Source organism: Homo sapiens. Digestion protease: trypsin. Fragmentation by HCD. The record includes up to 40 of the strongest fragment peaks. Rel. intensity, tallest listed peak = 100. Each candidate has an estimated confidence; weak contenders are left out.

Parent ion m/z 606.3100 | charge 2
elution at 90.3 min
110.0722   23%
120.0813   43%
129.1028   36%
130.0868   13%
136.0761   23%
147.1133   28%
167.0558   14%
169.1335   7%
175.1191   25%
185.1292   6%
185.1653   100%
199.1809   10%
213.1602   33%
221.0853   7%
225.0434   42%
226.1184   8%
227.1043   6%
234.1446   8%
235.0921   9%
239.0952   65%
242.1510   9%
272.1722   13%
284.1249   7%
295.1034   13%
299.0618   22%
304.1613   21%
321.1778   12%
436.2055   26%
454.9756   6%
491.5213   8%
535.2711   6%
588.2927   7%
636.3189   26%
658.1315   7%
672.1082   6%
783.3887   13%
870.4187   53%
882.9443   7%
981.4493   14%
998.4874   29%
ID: VLQSFTVDSSK selected as M+1 [65%]; VLQ[+0.9840]SFTVDSSK [25%]
The extra dalton could be deamidation or an isotope peak.
Taxon: Homo sapiens
Marked peaks for the first candidate:
120.0813 → F immonium
129.1028 → y1-H2O
130.0868 → y1-NH3
147.1133 → y1
185.1653 → a2
213.1602 → b2
234.1446 → y2
242.1510 → int LQ
321.1778 → y3
436.2055 → y4
535.2711 → y5
636.3189 → y6
783.3887 → y7
870.4187 → y8
981.4493 → y9-NH3
998.4874 → y9